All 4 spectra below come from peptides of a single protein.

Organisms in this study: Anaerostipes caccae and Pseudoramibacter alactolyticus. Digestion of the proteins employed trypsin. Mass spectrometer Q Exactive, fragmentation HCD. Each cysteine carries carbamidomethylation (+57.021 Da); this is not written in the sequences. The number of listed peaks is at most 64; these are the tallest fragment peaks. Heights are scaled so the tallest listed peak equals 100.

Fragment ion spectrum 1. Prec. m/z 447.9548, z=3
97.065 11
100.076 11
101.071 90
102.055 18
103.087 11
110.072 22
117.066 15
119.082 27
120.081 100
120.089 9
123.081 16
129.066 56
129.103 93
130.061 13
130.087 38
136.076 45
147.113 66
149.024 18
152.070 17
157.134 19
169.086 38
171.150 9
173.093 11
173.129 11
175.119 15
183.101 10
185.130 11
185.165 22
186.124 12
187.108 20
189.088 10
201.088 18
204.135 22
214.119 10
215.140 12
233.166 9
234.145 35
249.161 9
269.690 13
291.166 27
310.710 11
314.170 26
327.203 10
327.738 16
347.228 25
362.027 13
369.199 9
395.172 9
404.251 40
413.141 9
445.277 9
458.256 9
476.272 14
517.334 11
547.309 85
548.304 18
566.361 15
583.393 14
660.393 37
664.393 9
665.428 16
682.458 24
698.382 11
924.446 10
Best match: KKLVNVIAELSK
Posterior probability: 99%
Identified fragments: 102.055 [immonium E], 129.103 [b2²⁺], 130.087 [y1-NH3], 147.113 [y1], 234.145 [y2], 314.170 [int(IAE)], 327.203 [int(LVN)], 347.228 [y3], 458.256 [y4-H2O], 476.272 [y4], 547.309 [y5], 566.361 [b5-NH3], 583.393 [b5], 660.393 [y6], 665.428 [b6-NH3], 682.458 [b6]

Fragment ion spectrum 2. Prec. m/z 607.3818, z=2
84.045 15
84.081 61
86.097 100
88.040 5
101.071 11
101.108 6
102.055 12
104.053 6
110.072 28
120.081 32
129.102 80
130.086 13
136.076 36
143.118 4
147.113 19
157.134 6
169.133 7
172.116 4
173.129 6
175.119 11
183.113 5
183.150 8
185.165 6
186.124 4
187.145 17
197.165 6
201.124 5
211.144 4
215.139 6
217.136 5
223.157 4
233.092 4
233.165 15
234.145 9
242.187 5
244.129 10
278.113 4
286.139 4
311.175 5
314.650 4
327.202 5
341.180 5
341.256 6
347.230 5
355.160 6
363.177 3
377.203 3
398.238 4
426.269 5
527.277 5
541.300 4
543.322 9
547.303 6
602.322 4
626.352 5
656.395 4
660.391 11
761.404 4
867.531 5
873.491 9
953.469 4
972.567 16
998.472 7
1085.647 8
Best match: KLVNVIAELSK
Posterior probability: 99%
Identified fragments: 84.045 [immonium E-H2O], 84.081 [immonium K-NH3], 86.097 [immonium L/I], 101.108 [a1], 102.055 [immonium E], 129.102 [y1-H2O], 130.086 [y1-NH3], 147.113 [y1], 234.145 [y2], 242.187 [b2], 327.202 [int(LVN)], 341.256 [b3], 347.230 [y3], 398.238 [int(NVIA)], 426.269 [int(LVNV)], 543.322 [y10²⁺], 547.303 [y5], 660.391 [y6], 867.531 [b8], 873.491 [y8], 972.567 [y9], 1085.647 [y10]

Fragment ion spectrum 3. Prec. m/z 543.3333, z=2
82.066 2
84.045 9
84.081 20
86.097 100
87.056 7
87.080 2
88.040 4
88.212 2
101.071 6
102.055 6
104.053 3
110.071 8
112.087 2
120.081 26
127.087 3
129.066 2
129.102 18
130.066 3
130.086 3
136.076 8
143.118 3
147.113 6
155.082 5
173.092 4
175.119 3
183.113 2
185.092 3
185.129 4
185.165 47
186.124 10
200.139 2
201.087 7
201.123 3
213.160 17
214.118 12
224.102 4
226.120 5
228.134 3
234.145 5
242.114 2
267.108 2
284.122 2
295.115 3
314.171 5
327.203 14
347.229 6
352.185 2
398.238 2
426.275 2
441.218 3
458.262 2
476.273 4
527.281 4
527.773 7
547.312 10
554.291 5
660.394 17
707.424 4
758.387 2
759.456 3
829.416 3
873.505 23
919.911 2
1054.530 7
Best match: LVNVIAELSK
Posterior probability: 99%
Identified fragments: 84.045 [immonium E-H2O], 84.081 [immonium K-NH3], 86.097 [immonium L/I], 87.056 [immonium N], 102.055 [immonium E], 129.102 [y1-H2O], 130.086 [y1-NH3], 147.113 [y1], 173.092 [int(AE-CO)], 183.113 [int(LS-H2O)], 185.129 [int(IA)], 185.165 [a2], 186.124 [int(VN-CO)], 201.087 [int(AE)], 201.123 [int(LS)], 213.160 [b2], 214.118 [int(VN)], 234.145 [y2], 314.171 [int(IAE)], 327.203 [b3], 347.229 [y3], 398.238 [int(NVIA)], 426.275 [b4], 458.262 [y4-H2O], 476.273 [y4], 547.312 [y5], 660.394 [y6], 759.456 [y7], 873.505 [y8]

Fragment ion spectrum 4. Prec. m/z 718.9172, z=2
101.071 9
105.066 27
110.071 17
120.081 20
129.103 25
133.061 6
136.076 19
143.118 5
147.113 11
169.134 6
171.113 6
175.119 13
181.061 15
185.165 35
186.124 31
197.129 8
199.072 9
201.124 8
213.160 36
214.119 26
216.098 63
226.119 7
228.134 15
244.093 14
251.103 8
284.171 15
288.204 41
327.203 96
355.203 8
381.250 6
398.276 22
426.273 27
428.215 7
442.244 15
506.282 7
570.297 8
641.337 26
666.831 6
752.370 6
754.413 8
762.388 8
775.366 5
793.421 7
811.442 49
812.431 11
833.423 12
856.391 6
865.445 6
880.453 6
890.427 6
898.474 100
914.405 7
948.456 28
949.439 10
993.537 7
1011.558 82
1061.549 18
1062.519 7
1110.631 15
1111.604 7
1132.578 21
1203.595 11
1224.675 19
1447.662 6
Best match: VLNVLSGIAQSAHK
Posterior probability: 99%
Identified fragments: 101.071 [immonium Q], 110.071 [immonium H], 129.103 [y1-H2O], 143.118 [int(GI-CO)], 147.113 [y1], 171.113 [int(GI)], 185.165 [a2], 186.124 [int(NV-CO)], 201.124 [int(LS)], 213.160 [b2], 214.119 [int(NV)], 216.098 [int(QS)], 228.134 [int(LN)], 284.171 [y2], 327.203 [b3], 398.276 [a4], 426.273 [b4], 442.244 [y4], 506.282 [y10²⁺], 570.297 [y5], 641.337 [y6], 754.413 [y7], 793.421 [y8-H2O], 811.442 [y8], 880.453 [y9-H2O], 898.474 [y9], 993.537 [y10-H2O], 1011.558 [y10], 1110.631 [y11], 1224.675 [y12]

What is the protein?
Adenylosuccinate lyase (purB, B0MBN7, Anaerostipes caccae).

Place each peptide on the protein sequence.
KKLVNVIAELSK (125-136), KLVNVIAELSK (126-136), LVNVIAELSK (127-136), VLNVLSGIAQSAHK (243-256).

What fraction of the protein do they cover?
Coverage = 26/476 residues = 5%.